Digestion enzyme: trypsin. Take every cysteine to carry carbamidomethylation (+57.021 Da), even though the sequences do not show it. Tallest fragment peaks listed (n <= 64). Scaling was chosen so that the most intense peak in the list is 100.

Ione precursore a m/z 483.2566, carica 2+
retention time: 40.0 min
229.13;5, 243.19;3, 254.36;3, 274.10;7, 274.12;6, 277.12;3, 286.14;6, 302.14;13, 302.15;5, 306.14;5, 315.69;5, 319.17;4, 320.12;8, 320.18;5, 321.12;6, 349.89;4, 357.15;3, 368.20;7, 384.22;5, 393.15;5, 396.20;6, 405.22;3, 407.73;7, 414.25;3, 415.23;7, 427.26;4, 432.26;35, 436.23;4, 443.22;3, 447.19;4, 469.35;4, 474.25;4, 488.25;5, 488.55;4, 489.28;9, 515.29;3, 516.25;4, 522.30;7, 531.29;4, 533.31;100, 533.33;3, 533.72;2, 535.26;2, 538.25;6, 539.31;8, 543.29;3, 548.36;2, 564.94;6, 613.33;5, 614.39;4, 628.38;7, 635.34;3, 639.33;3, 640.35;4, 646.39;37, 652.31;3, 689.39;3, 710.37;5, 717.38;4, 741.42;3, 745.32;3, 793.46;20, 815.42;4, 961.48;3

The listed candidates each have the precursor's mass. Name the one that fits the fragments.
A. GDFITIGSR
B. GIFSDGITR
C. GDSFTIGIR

Option: A; peptide: GDFITIGSR.

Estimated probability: 99%
Ions assigned:
y3: 319.17
y4: 432.26
y5: 533.31
y6: 646.39
y7: 793.46
b3: 320.12
y3-17: 302.14
y4-18: 414.25
y4-17: 415.23
y5-18: 515.29
y6-18: 628.38
b5-18: 516.25
p-18(2+): 474.25